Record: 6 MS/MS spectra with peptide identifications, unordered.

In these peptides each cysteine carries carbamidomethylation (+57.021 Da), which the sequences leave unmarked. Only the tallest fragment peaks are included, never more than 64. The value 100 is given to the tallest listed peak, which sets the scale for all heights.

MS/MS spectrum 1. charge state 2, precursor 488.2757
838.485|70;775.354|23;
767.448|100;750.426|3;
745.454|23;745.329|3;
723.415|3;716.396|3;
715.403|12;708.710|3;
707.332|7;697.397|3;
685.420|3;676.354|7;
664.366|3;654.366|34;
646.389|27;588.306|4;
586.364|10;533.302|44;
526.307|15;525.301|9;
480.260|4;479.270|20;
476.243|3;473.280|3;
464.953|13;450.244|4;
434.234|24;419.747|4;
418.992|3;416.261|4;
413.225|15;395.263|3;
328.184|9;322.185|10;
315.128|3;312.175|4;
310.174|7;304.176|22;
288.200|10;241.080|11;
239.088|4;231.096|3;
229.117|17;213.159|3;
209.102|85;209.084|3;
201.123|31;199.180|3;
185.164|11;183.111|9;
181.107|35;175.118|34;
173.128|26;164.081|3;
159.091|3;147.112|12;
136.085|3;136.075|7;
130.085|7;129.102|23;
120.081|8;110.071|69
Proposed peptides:
1. HALQITHR (confidence 99%)
Elemental formula: C42H70N16O11; Bond coverage: 7 of 7; Neutral mass: 974.537 Da
Peak labels:
838.485|70 "y7";775.354|23 "?";
767.448|100 "y6";750.426|3 "y6-NH3";
745.454|23 "?";745.329|3 "?";
723.415|3 "?";716.396|3 "?";
715.403|12 "?";708.710|3 "?";
707.332|7 "?";697.397|3 "?";
685.420|3 "?";676.354|7 "?";
664.366|3 "?";654.366|34 "y5";
646.389|27 "?";588.306|4 "?";
586.364|10 "?";533.302|44 "?";
526.307|15 "y4";525.301|9 "?";
480.260|4 "?";479.270|20 "precursor-H2O++";
476.243|3 "?";473.280|3 "?";
464.953|13 "?";450.244|4 "b4";
434.234|24 "?";419.747|4 "y7++";
418.992|3 "?";416.261|4 "?";
413.225|15 "y3";395.263|3 "?";
328.184|9 "?";322.185|10 "b3";
315.128|3 "?";312.175|4 "y2";
310.174|7 "?";304.176|22 "b3-H2O";
288.200|10 "?";241.080|11 "?";
239.088|4 "?";231.096|3 "?";
229.117|17 "?";213.159|3 "?";
209.102|85 "b2";209.084|3 "?";
201.123|31 "?";199.180|3 "?";
185.164|11 "?";183.111|9 "?";
181.107|35 "a2";175.118|34 "y1";
173.128|26 "?";164.081|3 "?";
159.091|3 "?";147.112|12 "?";
136.085|3 "?";136.075|7 "?";
130.085|7 "?";129.102|23 "?";
120.081|8 "?";110.071|69 "imm H"

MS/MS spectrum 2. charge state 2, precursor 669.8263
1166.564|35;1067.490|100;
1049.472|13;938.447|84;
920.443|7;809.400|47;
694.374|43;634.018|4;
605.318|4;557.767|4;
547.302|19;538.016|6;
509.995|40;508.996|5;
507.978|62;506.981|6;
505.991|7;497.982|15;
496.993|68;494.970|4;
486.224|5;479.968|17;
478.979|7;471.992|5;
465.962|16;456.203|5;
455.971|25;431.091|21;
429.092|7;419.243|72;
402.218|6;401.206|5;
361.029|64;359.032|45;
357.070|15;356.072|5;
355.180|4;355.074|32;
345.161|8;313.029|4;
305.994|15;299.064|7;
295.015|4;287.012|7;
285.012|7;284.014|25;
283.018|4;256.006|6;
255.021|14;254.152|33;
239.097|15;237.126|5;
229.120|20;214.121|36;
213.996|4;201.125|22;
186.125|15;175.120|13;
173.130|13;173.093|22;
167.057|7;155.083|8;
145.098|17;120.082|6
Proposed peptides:
1. ATVEEDFQPFR (confidence 99%)
Elemental formula: C60H87N15O20; Bond coverage: 8 of 10; Neutral mass: 1337.638 Da
Peak labels:
1166.564|35 "y9";1067.490|100 "y8";
1049.472|13 "y8-H2O";938.447|84 "y7";
920.443|7 "y7-H2O";809.400|47 "y6";
694.374|43 "y5";634.018|4 "?";
605.318|4 "?";557.767|4 "?";
547.302|19 "y4";538.016|6 "?";
509.995|40 "?";508.996|5 "?";
507.978|62 "?";506.981|6 "?";
505.991|7 "?";497.982|15 "?";
496.993|68 "?";494.970|4 "?";
486.224|5 "?";479.968|17 "?";
478.979|7 "?";471.992|5 "?";
465.962|16 "?";456.203|5 "?";
455.971|25 "?";431.091|21 "?";
429.092|7 "?";419.243|72 "y3";
402.218|6 "y3-NH3";401.206|5 "b4";
361.029|64 "?";359.032|45 "?";
357.070|15 "?";356.072|5 "?";
355.180|4 "?";355.074|32 "?";
345.161|8 "?";313.029|4 "?";
305.994|15 "?";299.064|7 "?";
295.015|4 "?";287.012|7 "?";
285.012|7 "?";284.014|25 "?";
283.018|4 "?";256.006|6 "?";
255.021|14 "?";254.152|33 "b3-H2O";
239.097|15 "?";237.126|5 "?";
229.120|20 "internal-VE";214.121|36 "?";
213.996|4 "?";201.125|22 "internal-TV";
186.125|15 "?";175.120|13 "y1";
173.130|13 "internal-TV-CO";173.093|22 "b2";
167.057|7 "?";155.083|8 "b2-H2O";
145.098|17 "a2";120.082|6 "imm F"

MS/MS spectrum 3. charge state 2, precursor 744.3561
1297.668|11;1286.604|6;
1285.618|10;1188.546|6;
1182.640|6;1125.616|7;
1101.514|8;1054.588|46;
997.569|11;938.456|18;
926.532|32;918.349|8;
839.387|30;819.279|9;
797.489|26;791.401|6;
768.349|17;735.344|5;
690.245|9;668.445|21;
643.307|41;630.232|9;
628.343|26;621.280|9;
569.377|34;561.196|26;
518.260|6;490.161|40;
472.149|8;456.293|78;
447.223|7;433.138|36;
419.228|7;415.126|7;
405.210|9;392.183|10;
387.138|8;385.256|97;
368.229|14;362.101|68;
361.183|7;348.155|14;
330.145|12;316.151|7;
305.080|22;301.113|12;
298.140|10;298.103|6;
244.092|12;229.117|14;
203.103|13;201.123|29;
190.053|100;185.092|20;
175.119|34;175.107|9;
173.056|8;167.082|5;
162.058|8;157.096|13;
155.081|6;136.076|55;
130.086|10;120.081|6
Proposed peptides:
1. [Carbamyl]-M[Oxidation]DGAGAEEVLAPLR (confidence 90%)
Elemental formula: C61H102N18O23S; Bond coverage: 12 of 13; Neutral mass: 1486.698 Da
Peak labels:
1297.668|11 "y13";1286.604|6 "?";
1285.618|10 "?";1188.546|6 "?";
1182.640|6 "y12";1125.616|7 "y11";
1101.514|8 "?";1054.588|46 "y10";
997.569|11 "y9";938.456|18 "?";
926.532|32 "y8";918.349|8 "?";
839.387|30 "?";819.279|9 "?";
797.489|26 "y7";791.401|6 "?";
768.349|17 "?";735.344|5 "?";
690.245|9 "?";668.445|21 "y6";
643.307|41 "?";630.232|9 "?";
628.343|26 "?";621.280|9 "?";
569.377|34 "y5";561.196|26 "?";
518.260|6 "?";490.161|40 "?";
472.149|8 "?";456.293|78 "y4";
447.223|7 "?";433.138|36 "?";
419.228|7 "?";415.126|7 "?";
405.210|9 "?";392.183|10 "?";
387.138|8 "?";385.256|97 "y3";
368.229|14 "y3-NH3";362.101|68 "?";
361.183|7 "?";348.155|14 "?";
330.145|12 "?";316.151|7 "?";
305.080|22 "?";301.113|12 "internal-DGAG";
298.140|10 "?";298.103|6 "?";
244.092|12 "internal-DGA";229.117|14 "?";
203.103|13 "?";201.123|29 "?";
190.053|100 "?";185.092|20 "?";
175.119|34 "y1";175.107|9 "?";
173.056|8 "?";167.082|5 "?";
162.058|8 "?";157.096|13 "?";
155.081|6 "?";136.076|55 "?";
130.086|10 "?";120.081|6 "?"

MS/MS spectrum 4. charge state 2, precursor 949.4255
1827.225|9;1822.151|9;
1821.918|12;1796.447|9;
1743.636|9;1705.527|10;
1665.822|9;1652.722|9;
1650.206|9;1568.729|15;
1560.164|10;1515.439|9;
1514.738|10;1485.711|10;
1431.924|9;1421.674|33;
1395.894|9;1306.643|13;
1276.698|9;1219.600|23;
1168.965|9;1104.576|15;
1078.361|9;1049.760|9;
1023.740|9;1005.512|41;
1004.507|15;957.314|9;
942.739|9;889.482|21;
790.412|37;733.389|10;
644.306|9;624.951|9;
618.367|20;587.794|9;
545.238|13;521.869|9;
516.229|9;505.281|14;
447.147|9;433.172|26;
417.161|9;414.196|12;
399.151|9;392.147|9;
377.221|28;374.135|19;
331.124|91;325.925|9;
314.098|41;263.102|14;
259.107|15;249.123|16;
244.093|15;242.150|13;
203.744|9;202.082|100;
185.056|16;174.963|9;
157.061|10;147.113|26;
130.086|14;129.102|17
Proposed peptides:
1. SNEFDSDVDVGDLQMVK (confidence 99%)
Elemental formula: C79H124N20O32S; Bond coverage: 10 of 16; Neutral mass: 1896.836 Da
Peak labels:
1827.225|9 "?";1822.151|9 "?";
1821.918|12 "?";1796.447|9 "?";
1743.636|9 "?";1705.527|10 "?";
1665.822|9 "?";1652.722|9 "?";
1650.206|9 "?";1568.729|15 "?";
1560.164|10 "?";1515.439|9 "?";
1514.738|10 "?";1485.711|10 "?";
1431.924|9 "?";1421.674|33 "?";
1395.894|9 "?";1306.643|13 "?";
1276.698|9 "?";1219.600|23 "?";
1168.965|9 "?";1104.576|15 "?";
1078.361|9 "?";1049.760|9 "?";
1023.740|9 "?";1005.512|41 "?";
1004.507|15 "y9";957.314|9 "?";
942.739|9 "?";889.482|21 "y8";
790.412|37 "y7";733.389|10 "y6";
644.306|9 "?";624.951|9 "?";
618.367|20 "y5";587.794|9 "?";
545.238|13 "?";521.869|9 "?";
516.229|9 "?";505.281|14 "y4";
447.147|9 "?";433.172|26 "?";
417.161|9 "internal-DSDV";414.196|12 "internal-GDLQ";
399.151|9 "?";392.147|9 "internal-EFD";
377.221|28 "y3";374.135|19 "internal-EFD-H2O";
331.124|91 "b3";325.925|9 "?";
314.098|41 "b3-NH3";263.102|14 "internal-FD";
259.107|15 "?";249.123|16 "?";
244.093|15 "internal-NE";242.150|13 "internal-LQ";
203.744|9 "?";202.082|100 "b2";
185.056|16 "b2-NH3";174.963|9 "?";
157.061|10 "?";147.113|26 "y1";
130.086|14 "y1-NH3";129.102|17 "y1-H2O"

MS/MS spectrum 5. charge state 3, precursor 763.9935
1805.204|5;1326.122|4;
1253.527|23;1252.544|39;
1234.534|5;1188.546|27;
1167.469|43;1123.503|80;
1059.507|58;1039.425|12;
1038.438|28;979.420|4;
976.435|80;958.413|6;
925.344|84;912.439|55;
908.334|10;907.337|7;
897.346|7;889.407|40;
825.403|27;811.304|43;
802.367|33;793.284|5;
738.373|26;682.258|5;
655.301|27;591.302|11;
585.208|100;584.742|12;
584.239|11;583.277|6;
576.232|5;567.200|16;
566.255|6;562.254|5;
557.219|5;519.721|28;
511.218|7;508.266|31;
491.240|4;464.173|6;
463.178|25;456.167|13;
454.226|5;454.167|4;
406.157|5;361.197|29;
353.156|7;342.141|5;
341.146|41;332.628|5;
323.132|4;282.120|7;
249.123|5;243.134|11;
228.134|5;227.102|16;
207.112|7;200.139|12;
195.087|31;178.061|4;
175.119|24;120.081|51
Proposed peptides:
1. HSACEPENLEFSSFM[Oxidation]FWR (confidence 99%)
Elemental formula: C102H140N26O31S2; Bond coverage: 14 of 17; Neutral mass: 2288.959 Da
Peak labels:
1805.204|5 "?";1326.122|4 "?";
1253.527|23 "?";1252.544|39 "y9";
1234.534|5 "y9-H2O";1188.546|27 "y9-CH4SO";
1167.469|43 "b10";1123.503|80 "y8";
1059.507|58 "y8-CH4SO";1039.425|12 "?";
1038.438|28 "b9";979.420|4 "?";
976.435|80 "y7";958.413|6 "y7-H2O";
925.344|84 "b8";912.439|55 "y7-CH4SO";
908.334|10 "?";907.337|7 "b8-H2O";
897.346|7 "a8";889.407|40 "y6";
825.403|27 "y6-CH4SO";811.304|43 "b7";
802.367|33 "y5";793.284|5 "b7-H2O";
738.373|26 "y5-CH4SO";682.258|5 "b6";
655.301|27 "y4";591.302|11 "y4-CH4SO";
585.208|100 "b5";584.742|12 "b10++ iso1";
584.239|11 "b10++";583.277|6 "?";
576.232|5 "?";567.200|16 "b5-H2O";
566.255|6 "?";562.254|5 "y8++";
557.219|5 "?";519.721|28 "b9++";
511.218|7 "?";508.266|31 "y3";
491.240|4 "y3-NH3";464.173|6 "?";
463.178|25 "b8++";456.167|13 "b4";
454.226|5 "internal-PENL";454.167|4 "b8-H2O++";
406.157|5 "b7++";361.197|29 "y2";
353.156|7 "?";342.141|5 "?";
341.146|41 "internal-PEN";332.628|5 "b6-H2O++";
323.132|4 "internal-PEN-H2O";282.120|7 "?";
249.123|5 "?";243.134|11 "internal-LE";
228.134|5 "internal-NL";227.102|16 "internal-EP";
207.112|7 "?";200.139|12 "internal-NL-CO";
195.087|31 "?";178.061|4 "?";
175.119|24 "y1";120.081|51 "imm F"

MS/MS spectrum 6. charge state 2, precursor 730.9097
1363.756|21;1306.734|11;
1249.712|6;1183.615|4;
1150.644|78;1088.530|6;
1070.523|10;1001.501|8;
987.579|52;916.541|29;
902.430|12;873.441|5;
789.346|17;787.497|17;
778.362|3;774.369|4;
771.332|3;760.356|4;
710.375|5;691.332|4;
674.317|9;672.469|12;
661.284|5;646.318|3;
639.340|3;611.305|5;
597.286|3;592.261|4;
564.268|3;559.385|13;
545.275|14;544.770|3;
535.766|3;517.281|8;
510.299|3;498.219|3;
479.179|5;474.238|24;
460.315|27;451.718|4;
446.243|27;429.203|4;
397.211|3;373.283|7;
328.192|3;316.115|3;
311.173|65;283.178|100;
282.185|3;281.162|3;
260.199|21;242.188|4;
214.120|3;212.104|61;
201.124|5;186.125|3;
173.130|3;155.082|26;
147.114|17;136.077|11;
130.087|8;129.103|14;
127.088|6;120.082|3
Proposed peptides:
1. PGGVYAEDIVSIIK (confidence 99%)
Elemental formula: C67H109N15O21; Bond coverage: 13 of 13; Neutral mass: 1459.805 Da
Peak labels:
1363.756|21 "y13";1306.734|11 "y12";
1249.712|6 "y11";1183.615|4 "b12-H2O";
1150.644|78 "y10";1088.530|6 "b11";
1070.523|10 "b11-H2O";1001.501|8 "b10";
987.579|52 "y9";916.541|29 "y8";
902.430|12 "b9";873.441|5 "?";
789.346|17 "b8";787.497|17 "y7";
778.362|3 "?";774.369|4 "?";
771.332|3 "b8-H2O";760.356|4 "?";
710.375|5 "?";691.332|4 "?";
674.317|9 "b7";672.469|12 "y6";
661.284|5 "?";646.318|3 "?";
639.340|3 "?";611.305|5 "?";
597.286|3 "?";592.261|4 "?";
564.268|3 "?";559.385|13 "y5";
545.275|14 "b6";544.770|3 "?";
535.766|3 "?";517.281|8 "a6";
510.299|3 "?";498.219|3 "?";
479.179|5 "internal-YAED";474.238|24 "b5";
460.315|27 "y4";451.718|4 "?";
446.243|27 "a5";429.203|4 "internal-AEDI";
397.211|3 "?";373.283|7 "y3";
328.192|3 "?";316.115|3 "internal-AED";
311.173|65 "b4";283.178|100 "a4";
282.185|3 "?";281.162|3 "?";
260.199|21 "y2";242.188|4 "y2-H2O";
214.120|3 "internal-GGV";212.104|61 "b3";
201.124|5 "internal-SI";186.125|3 "?";
173.130|3 "internal-SI-CO";155.082|26 "b2";
147.114|17 "y1";136.077|11 "imm Y";
130.087|8 "y1-NH3";129.103|14 "y1-H2O";
127.088|6 "a2";120.082|3 "?"

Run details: This one is from Homo sapiens. Fragmentation: HCD.